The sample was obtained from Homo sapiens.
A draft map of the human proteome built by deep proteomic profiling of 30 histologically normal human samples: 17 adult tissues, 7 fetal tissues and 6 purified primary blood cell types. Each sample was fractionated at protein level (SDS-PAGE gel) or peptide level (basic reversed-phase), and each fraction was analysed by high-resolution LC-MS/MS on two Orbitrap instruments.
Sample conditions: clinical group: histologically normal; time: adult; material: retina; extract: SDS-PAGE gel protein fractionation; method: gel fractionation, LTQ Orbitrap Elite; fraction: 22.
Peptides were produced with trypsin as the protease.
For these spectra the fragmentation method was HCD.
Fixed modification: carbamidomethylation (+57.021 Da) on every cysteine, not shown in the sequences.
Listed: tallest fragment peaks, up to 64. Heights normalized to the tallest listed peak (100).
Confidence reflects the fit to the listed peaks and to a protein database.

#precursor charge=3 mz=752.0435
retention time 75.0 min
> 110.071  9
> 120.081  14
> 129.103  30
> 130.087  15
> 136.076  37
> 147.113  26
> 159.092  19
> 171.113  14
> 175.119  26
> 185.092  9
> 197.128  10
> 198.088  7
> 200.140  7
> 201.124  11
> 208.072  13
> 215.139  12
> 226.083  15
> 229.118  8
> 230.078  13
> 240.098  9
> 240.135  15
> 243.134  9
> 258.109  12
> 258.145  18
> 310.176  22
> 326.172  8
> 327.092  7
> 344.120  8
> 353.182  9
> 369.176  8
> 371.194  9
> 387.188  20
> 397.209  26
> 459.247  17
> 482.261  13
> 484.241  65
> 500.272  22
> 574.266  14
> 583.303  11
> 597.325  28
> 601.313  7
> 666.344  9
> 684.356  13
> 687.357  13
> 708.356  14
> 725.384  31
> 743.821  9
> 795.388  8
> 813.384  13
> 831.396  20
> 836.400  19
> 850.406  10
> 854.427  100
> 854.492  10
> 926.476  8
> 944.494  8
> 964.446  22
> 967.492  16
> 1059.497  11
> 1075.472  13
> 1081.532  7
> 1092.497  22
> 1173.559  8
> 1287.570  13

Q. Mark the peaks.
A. 854.43 -> y7; 484.24 -> y4; 136.08 -> imm(Y); 725.38 -> y6; 129.10 -> y1-H2O; 597.33 -> y5; 397.21 -> y3; 147.11 -> y1; 310.18 -> y2; 500.27 -> b4; 387.19 -> b3; 258.15 -> b2; 240.14 -> b2-H2O; 130.09 -> y1-NH3; 708.36 -> y6-NH3; 684.36 -> b6-H2O; 482.26 -> b4-H2O; 230.08 -> int DN; 215.14 -> int LT; 258.11 -> int EQ; 583.30 -> b5-H2O; 201.12 -> int IS; 197.13 -> int LT-H2O; 371.19 -> int IEQ; 185.09 -> b3-H2O(2+); 243.13 -> int EL; 240.10 -> int EQ-H2O; 353.18 -> int IEQ-H2O; 926.48 -> b8-H2O; 344.12 -> int DNN; 1173.56 -> b10; 369.18 -> b3-H2O; 229.12 -> int ID; 944.49 -> b8

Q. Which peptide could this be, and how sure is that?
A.
1. [+42.0106]-SKELTTEIDNNIEQISSYK (99%)

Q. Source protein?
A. Keratin, type I cytoskeletal 10 (KRT10, P13645), residues 344 to 362.

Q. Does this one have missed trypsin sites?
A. 1 missed, following K2.

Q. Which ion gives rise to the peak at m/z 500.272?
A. You are looking at b4 at m/z 500.272, which corresponds to the first 4 residues (SKEL), charge 1+.